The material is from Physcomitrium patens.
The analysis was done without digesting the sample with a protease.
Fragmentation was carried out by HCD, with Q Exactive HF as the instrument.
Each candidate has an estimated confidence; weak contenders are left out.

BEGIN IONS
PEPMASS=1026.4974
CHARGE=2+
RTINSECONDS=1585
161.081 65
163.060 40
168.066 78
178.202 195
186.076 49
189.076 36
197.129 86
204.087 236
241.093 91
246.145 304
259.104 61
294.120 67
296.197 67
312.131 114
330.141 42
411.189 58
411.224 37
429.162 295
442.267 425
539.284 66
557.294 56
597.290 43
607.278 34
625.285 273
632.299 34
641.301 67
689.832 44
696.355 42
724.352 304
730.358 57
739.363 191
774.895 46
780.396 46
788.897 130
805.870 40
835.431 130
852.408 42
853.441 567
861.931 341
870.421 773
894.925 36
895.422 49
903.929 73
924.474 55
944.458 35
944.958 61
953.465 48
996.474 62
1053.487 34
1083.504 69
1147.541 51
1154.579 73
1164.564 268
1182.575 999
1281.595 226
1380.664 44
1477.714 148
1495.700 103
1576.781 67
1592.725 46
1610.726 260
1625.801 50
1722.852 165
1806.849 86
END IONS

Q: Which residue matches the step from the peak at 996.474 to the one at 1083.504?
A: A residue mass of 87.032, that of serine (S), matches the observed gap of 87.030.

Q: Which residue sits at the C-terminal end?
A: Glutamine, Q.

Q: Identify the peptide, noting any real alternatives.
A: GNSAPPTDKQSVPTDDPVVQ (99%)

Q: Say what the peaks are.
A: 197.129 int VP | 241.093 b3-H2O | 246.145 y2 | 259.104 b3 | 296.197 int PVV | 312.131 b4-H2O | 330.141 b4 | 411.189 int PPTD | 411.224 int DPVV | 429.162 int PTDD | 442.267 y4 | 539.284 y5-H2O | 557.294 y5 | 607.278 b7-H2O | 625.285 int PTDDPV | 805.870 b16++ | 852.408 y8-H2O | 861.931 y16++ | 870.421 y8 | 894.925 b18-H2O++ | 895.422 b18-NH3++ | 903.929 b18++ | 944.458 b19-H2O++ | 944.958 b19-NH3++ | 953.465 b19++ | 996.474 b10 | 1083.504 b11 | 1154.579 a12 | 1164.564 b12-H2O | 1182.575 b12 | 1380.664 b14 | 1495.700 b15 | 1592.725 b16-H2O | 1610.726 b16 | 1625.801 y15 | 1722.852 y16 | 1806.849 b18